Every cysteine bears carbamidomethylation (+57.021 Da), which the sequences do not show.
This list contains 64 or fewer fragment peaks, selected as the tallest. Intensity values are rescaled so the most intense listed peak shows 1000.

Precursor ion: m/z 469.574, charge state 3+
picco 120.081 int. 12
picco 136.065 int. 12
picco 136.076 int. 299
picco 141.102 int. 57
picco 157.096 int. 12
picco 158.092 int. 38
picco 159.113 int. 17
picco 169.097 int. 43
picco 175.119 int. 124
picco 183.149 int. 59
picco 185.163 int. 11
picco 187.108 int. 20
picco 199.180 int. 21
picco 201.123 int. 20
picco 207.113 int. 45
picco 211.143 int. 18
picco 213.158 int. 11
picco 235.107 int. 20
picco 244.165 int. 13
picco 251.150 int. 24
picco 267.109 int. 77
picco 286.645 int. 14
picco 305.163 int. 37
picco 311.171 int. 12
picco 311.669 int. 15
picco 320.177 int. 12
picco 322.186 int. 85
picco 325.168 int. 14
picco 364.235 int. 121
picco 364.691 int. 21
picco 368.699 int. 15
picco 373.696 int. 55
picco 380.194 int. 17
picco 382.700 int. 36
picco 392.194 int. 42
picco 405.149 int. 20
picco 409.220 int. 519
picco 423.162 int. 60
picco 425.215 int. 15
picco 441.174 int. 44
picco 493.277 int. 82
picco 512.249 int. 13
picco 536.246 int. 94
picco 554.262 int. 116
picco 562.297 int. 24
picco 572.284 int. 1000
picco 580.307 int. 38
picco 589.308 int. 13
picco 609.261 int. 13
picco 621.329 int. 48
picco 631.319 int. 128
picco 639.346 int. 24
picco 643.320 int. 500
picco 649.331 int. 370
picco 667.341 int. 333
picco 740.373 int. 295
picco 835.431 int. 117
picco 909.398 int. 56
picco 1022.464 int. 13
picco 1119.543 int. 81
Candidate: ILHESSPAYSFR - tentative; or LLHESSPAYSFR - tentative
Peak labels under the best match: 175.119 [y1] | 322.186 [y2] | 409.220 [y3] | 572.284 [y4] | 286.645 [y4(2+)] | 643.320 [y5] | 740.373 [y6] | 364.235 [b3] | 493.277 [b4] | 580.307 [b5] | 667.341 [b6] | 382.700 [b7(2+)] | 835.431 [b8] | 158.092 [y1-17] | 305.163 [y2-17] | 392.194 [y3-17] | 562.297 [b5-18] | 649.331 [b6-18] | 325.168 [b6-18(2+)] | 373.696 [b7-18(2+)] | 199.180 [a2] | 639.346 [a6] | 141.102 [internal-PA-28] | 169.097 [internal-PA] | 207.113 [internal-AY-28] | 235.107 [internal-AY] | 251.150 [internal-LH] | 267.109 [internal-HE] | 380.194 [internal-LHE] | 441.174 [internal-HESS] | 120.081 [imm(F)] | 136.076 [imm(Y)]

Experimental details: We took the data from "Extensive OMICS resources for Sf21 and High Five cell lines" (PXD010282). The study covers Spodoptera frugiperda and Trichoplusia ni. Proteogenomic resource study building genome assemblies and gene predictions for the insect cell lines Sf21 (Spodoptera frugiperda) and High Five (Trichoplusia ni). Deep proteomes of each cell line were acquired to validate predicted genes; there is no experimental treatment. The sample: strain: High Five; material: cells; extract: tryptic peptides, high pH reversed-phase prefractionated; method: MaxQuant Andromeda peak list, HCD FTMS. Proteolysis was carried out with trypsin. These are deconvoluted peaks, so an ion of higher charge, the precursor included, can appear at its 1+ m/z.